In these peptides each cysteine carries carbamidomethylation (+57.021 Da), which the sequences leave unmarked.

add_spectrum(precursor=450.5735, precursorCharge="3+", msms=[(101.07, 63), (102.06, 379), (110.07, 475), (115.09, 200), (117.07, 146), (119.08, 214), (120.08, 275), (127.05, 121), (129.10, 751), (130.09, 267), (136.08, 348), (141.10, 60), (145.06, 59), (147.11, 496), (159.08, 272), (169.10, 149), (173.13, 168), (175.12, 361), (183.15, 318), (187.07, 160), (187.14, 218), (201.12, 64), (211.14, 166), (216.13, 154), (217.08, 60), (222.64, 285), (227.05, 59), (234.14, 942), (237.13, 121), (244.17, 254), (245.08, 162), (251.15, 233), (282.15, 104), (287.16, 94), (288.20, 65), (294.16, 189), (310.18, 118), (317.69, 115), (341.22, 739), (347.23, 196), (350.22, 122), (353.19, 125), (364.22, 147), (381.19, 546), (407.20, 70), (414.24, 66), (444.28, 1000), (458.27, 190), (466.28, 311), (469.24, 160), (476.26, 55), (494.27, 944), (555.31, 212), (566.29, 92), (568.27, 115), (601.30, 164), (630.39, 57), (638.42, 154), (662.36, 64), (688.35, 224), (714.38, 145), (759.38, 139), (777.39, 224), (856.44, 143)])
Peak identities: 102.06 immonium E, 110.07 immonium H, 117.07 a(2), 127.05 b(2)-H2O, 129.10 y(1)-H2O, 130.09 y(1)-NH3, 141.10 int PA-CO, 145.06 b(2), 147.11 y(1), 159.08 int AD-CO, 169.10 int PA, 173.13 int IS-CO, 183.15 int LP-CO, 187.07 int AD, 201.12 int IS, 211.14 int LP, 216.13 a(3), 217.08 int DE-CO, 222.64 y(4)^2+, 234.14 y(2), 237.13 int VH, 245.08 int DE, 251.15 int HL, 287.16 y(5)^2+, 294.16 int GVH, 347.23 y(3), 350.22 int VHL, 353.19 a(4), 381.19 b(4), 444.28 y(4), 466.28 a(5), 476.26 b(5)-H2O, 494.27 b(5), 555.31 y(5)-H2O, 662.36 b(7), 688.35 y(6), 759.38 y(7), 777.39 b(8), 856.44 y(8)
Candidate peptides:
* SGVHLPADEPISK	near certain
Calculated monoisotopic mass: 1348.6987 Da; Intensity explained: 70%; Bond coverage: 10 of 12; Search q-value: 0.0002; Measured neutral mass: 1348.699 Da; Order not fixed by the main ion series: S1-G2, V3-H4

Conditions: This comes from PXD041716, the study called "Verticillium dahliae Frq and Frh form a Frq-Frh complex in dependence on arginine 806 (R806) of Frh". Taxon: Verticillium dahliae JR2. Experimental condition: strain: JR2; material: mycelium; medium: simulated xylem medium; time: 2 days; extract: GFP pull-down eluate. The protease here was trypsin. Run on Q Exactive HF. Peaks come from MaxQuant's processed lists, in which most multiply charged fragments are given as 1+.